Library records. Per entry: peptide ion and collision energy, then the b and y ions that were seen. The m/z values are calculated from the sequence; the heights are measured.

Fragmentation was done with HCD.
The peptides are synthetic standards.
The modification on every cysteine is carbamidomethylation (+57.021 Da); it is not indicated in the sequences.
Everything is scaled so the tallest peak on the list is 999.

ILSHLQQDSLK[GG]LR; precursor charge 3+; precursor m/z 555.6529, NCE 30
-----
175.119[180] (y1)
227.175[220] (b2)
265.674[30] (y3++)
288.203[290] (y2)
322.216[80] (y4++)
346.708[50] (b6++)
365.732[70] (y5++)
410.737[50] (b7++)
451.266[130] (b4)
468.251[130] (b8++)
511.767[60] (b9++)
530.341[649] (y3)
551.304[20] (y8++)
564.350[100] (b5)
607.846[40] (y9++)
643.425[390] (y4)
676.376[240] (y10++)
689.378[50] (b11++)
692.409[190] (b6)
719.892[999] (y11++)
730.457[490] (y5)
776.434[839] (y12++)
820.468[50] (b7)
845.484[440] (y6)
935.495[100] (b8)
973.543[180] (y7)
1022.527[90] (b9)
1101.601[160] (y8)
1135.611[40] (b10)
1214.685[130] (y9)
1377.749[20] (b11)
-----

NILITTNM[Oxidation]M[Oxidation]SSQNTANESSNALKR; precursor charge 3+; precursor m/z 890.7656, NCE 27
-----
175.119[71] (y1)
228.134[696] (b2)
303.214[20] (y2)
341.218[807] (b3)
388.225[20] (y7++)
416.298[20] (y3)
454.302[151] (b4)
487.335[20] (y4)
509.767[20] (y9++)
545.286[30] (y10++)
555.350[40] (b5)
595.810[30] (y11++)
601.378[10] (y5)
652.831[20] (y12++)
688.410[20] (y6)
716.861[10] (y13++)
760.377[40] (y14++)
775.442[61] (y7)
803.893[61] (y15++)
877.410[71] (y16++)
904.485[30] (y8)
950.928[121] (y17++)
1007.949[212] (y18++)
1018.528[71] (y9)
1058.473[323] (y19++)
1089.565[40] (y10)
1108.997[999] (y20++)
1165.539[525] (y21++)
1222.081[494] (y22++)
1304.655[40] (y12)
1432.714[20] (y13)
-----

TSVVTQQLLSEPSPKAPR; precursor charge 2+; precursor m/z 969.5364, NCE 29
-----
175.119[29] (y1)
189.087[59] (b2)
272.172[264] (y2)
288.155[264] (b3)
343.209[176] (y3)
387.224[176] (b4)
488.271[59] (b5)
568.357[147] (y5)
616.330[59] (b6)
655.389[29] (y6)
725.904[59] (y13++)
744.389[147] (b7)
752.441[999] (y7)
776.428[206] (y14++)
825.962[147] (y15++)
857.473[176] (b8)
875.497[59] (y16++)
881.484[264] (y8)
882.481[118] (b17++)
968.516[793] (y9)
1057.589[29] (b10)
1081.600[646] (y10)
1194.684[441] (y11)
1322.743[294] (y12)
1450.801[206] (y13)
1551.849[294] (y14)
1650.917[59] (y15)
1666.901[88] (b16)
-----

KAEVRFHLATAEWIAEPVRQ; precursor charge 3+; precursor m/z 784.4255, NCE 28
-----
147.076[999] (y1)
491.285[121] (b8++)
499.299[394] (y4)
526.804[151] (b9++)
577.327[91] (b10++)
612.846[242] (b11++)
628.341[242] (y5)
677.367[605] (b12++)
699.378[757] (y6)
770.407[303] (b13++)
812.462[394] (y7)
826.949[272] (b14++)
862.468[182] (b15++)
868.479[121] (b7)
926.989[182] (b16++)
998.542[242] (y8)
1112.087[151] (y19++)
1127.584[91] (y9)
1299.669[91] (y11)
-----

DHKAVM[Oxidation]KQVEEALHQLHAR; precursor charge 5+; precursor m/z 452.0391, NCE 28
-----
175.119[178] (y1)
192.111[71] (y3++)
246.156[214] (y2)
253.093[392] (b2)
254.477[71] (y6+++)
292.172[71] (y7+++)
312.682[71] (y5++)
315.851[178] (y8+++)
351.855[36] (b9+++)
381.212[999] (y6++)
383.215[500] (y3)
394.869[107] (b10+++)
413.716[107] (b7++)
437.754[428] (y7++)
437.884[71] (b11+++)
461.563[71] (b12+++)
473.272[606] (y8++)
477.745[214] (b8++)
496.299[392] (y4)
520.286[178] (y13+++)
527.279[71] (b9++)
537.794[820] (y9++)
544.944[107] (b14+++)
551.294[107] (b5)
569.298[178] (y14+++)
587.630[71] (b15+++)
591.800[36] (b10++)
602.315[357] (y10++)
624.358[392] (y5)
651.849[71] (y11++)
656.322[71] (b11++)
691.840[178] (b12++)
698.329[36] (b6)
748.382[143] (b13++)
761.417[107] (y6)
-----

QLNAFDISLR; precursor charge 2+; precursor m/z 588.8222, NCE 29
-----
175.119[100] (y1)
242.150[180] (b2)
288.203[50] (y2)
356.193[60] (b3)
375.235[290] (y3)
427.230[30] (b4)
468.251[10] (y8++)
488.319[380] (y4)
603.346[649] (y5)
750.414[739] (y6)
821.452[380] (y7)
935.495[999] (y8)
1048.579[80] (y9)
-----

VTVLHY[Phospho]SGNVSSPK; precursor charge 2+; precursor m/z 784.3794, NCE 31
-----
147.113[120] (y1)
201.123[180] (b2)
244.166[999] (y2)
300.192[150] (b3)
331.198[300] (y3)
413.276[50] (b4)
418.230[240] (y4)
517.298[40] (y5)
526.234[30] (b9++)
550.335[200] (b5)
578.245[979] (y10++)
634.787[869] (y11++)
684.321[360] (y12++)
688.362[120] (y7)
734.845[250] (y13++)
775.394[799] (y8)
793.364[210] (b6)
880.396[40] (b7)
1018.424[689] (y9)
1051.461[200] (b9)
1150.529[250] (b10)
1155.483[669] (y10)
1268.567[180] (y11)
1324.593[80] (b12)
1367.635[30] (y12)
-----

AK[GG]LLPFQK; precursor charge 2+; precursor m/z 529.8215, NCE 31
-----
147.113[120] (y1)
275.171[110] (y2)
314.182[140] (b2)
319.205[20] (b5++)
422.240[90] (y3)
427.266[150] (b3)
494.303[110] (y7++)
519.293[999] (y4)
540.350[180] (b4)
632.377[310] (y5)
637.403[20] (b5)
745.461[599] (y6)
784.472[50] (b6)
912.530[40] (b7)
-----

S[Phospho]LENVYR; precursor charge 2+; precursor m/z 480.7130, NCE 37
-----
175.119[410] (y1)
281.090[20] (b2)
338.182[370] (y2)
437.251[250] (y3)
551.294[999] (y4)
680.336[859] (y5)
793.420[160] (y6)
-----